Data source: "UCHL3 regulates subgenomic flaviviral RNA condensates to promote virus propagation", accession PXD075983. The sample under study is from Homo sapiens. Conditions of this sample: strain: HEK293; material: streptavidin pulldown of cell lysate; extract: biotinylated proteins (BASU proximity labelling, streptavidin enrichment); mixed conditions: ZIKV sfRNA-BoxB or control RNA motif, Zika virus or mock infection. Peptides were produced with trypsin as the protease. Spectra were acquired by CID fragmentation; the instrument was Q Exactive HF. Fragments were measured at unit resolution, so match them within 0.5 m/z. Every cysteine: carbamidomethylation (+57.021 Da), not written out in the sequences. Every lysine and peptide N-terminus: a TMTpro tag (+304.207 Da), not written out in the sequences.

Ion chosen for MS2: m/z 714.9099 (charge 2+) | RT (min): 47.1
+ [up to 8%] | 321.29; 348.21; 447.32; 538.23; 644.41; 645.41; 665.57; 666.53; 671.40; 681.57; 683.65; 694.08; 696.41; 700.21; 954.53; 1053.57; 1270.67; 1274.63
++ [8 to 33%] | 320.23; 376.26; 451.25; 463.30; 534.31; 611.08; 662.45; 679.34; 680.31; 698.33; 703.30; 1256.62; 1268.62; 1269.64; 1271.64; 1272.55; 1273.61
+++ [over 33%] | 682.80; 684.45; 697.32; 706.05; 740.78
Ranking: {"AVNCTQK": "90%"}
Calculated monoisotopic mass: 1427.8052 Da
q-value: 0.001
From protein: E3 ubiquitin-protein ligase UBR2 (UBR2, Q8IWV8)
Position in protein: 249-255
Precursor neutral mass: 1427.805 Da
Order not shown by the fragments: N3-C4, T5-Q6
Ion assignments: 706.05 precursor-H2O++, 376.26 b1, 680.31 y3, 662.45 y3-H2O, 451.25 y1, 954.53 y5, 1053.57 y6, 447.32 a2, 348.21 a1